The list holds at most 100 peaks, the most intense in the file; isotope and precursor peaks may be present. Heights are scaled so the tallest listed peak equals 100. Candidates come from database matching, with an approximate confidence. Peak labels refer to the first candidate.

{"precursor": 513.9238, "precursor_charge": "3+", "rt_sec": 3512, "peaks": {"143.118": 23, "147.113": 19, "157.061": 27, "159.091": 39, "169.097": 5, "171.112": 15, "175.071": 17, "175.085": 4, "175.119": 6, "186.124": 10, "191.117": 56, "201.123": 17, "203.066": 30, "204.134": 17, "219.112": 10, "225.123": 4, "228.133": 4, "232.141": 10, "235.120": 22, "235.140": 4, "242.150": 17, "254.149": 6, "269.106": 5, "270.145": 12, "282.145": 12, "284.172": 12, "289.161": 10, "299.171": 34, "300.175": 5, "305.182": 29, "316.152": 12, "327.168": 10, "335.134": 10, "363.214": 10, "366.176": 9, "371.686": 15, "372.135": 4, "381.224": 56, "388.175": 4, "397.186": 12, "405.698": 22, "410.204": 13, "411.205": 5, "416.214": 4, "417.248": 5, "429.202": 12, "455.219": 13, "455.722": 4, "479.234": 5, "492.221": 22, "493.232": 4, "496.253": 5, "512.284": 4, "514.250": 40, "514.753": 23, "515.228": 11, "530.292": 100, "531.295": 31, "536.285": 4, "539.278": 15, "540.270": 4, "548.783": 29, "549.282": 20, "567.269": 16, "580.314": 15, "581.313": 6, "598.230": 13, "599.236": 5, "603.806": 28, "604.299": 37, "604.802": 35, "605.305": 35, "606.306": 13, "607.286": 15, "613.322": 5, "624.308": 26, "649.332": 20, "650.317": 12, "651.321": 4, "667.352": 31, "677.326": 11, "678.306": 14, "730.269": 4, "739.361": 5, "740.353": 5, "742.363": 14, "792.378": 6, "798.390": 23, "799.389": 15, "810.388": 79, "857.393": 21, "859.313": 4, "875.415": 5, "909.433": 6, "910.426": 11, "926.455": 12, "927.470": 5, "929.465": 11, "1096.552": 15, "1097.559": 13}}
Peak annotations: y1 = 147.113, y2 = 204.134, y3 = 305.182, y5 = 530.292, y6 = 667.352, y7 = 798.390, y8 = 926.455, y10 = 1096.552, y10^2+ = 548.783, b2 = 203.066, b3 = 316.152, b7 = 742.363, y2-H2O = 186.124, y4-NH3 = 416.214, y5-H2O = 512.284, y6-H2O = 649.332, y6-NH3 = 650.317, y8-NH3 = 909.433, y8-NH3^2+ = 455.219, y10-NH3^2+ = 540.270, y11-H2O^2+ = 603.806, y11-NH3^2+ = 604.299, a2 = 175.071, int IQG = 299.171, int PQT = 327.168, int IQG isotope = 300.175, y8-NH3^2+ isotope = 455.722, y5 isotope = 531.295, y10^2+ isotope = 549.282, y11-NH3^2+ isotope = 604.802, y11-NH3^2+ 2nd isotope = 605.305, y6-NH3 isotope = 651.321, y7 isotope = 799.389, y10 isotope = 1097.559
Best match: SDIQGLQMHPQTGK
P(correct): 99%
Could also be: none in contention
Modifications: none
Explained intensity: 43%
Bond coverage: 10 of 13
Organism: Bdellovibrio bacteriovorus
Likely interfering peptide: AFWQDPHK/2 at m/z 514.75, with b2 = 219.112, y2 = 284.172, y3 = 381.224, y4 = 496.253, y5 = 624.308, y6 = 810.388

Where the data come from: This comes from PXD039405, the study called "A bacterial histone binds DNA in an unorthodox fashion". The sample: organism: Bdellovibrio bacteriovorus; material: cells; extract: whole cell extract; method: Q Exactive, HCD, 120 min gradient. The protease used was trypsin. Fragmented using HCD.